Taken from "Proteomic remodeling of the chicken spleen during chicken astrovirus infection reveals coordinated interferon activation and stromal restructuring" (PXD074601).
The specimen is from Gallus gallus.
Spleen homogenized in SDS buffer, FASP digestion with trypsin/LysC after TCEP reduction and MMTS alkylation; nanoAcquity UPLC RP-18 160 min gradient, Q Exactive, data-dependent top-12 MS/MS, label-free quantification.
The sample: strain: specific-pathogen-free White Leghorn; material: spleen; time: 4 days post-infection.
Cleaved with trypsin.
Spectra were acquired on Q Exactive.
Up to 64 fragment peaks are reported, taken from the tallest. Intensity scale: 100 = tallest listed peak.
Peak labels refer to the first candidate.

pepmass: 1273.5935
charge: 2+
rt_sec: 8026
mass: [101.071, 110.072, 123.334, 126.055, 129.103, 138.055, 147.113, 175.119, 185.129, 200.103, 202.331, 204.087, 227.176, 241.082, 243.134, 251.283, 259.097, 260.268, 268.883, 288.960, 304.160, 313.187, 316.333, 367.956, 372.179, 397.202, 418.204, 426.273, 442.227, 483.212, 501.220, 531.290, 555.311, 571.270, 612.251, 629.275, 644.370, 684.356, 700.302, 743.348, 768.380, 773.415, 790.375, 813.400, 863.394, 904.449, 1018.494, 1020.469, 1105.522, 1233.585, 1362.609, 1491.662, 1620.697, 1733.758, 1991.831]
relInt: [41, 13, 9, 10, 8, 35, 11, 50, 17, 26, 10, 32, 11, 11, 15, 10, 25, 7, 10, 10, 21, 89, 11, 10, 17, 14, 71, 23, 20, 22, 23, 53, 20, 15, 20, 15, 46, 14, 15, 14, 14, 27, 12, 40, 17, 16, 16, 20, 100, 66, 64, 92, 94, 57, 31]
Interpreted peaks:
- y1 +R, 175.119
- y2 +E, 304.160
- y3 +N, 418.204
- y4 +L, 531.290
- y5 +L, 644.370
- y6 +E, 773.415
- y7 +M, 904.449
- y8 +N, 1018.494
- y9 +S, 1105.522
- y10 +Q, 1233.585
- y11 +E, 1362.609
- y12 +E, 1491.662
- y13 +E, 1620.697
- b2 +IA, 185.129
- b3 +Q, 313.187
- b4 +L, 426.273
- b5 +E, 555.311
- b6 +E, 684.356
- b7 +E, 813.400
- internal-AQ, 200.103
- internal-LL, 227.176
- internal-LE, 243.134
- internal-AQLE, 442.227
- internal-LEEE, 501.220
- imm(Q), 101.071
Putative peptide: IAQLEEELEEEQSNMELLNER (probable)
Elemental formula: C105H172N28O43S | Precursor mass error: -5.1 ppm | Share of listed intensity explained: 68% | Order taken from the database: I1-A2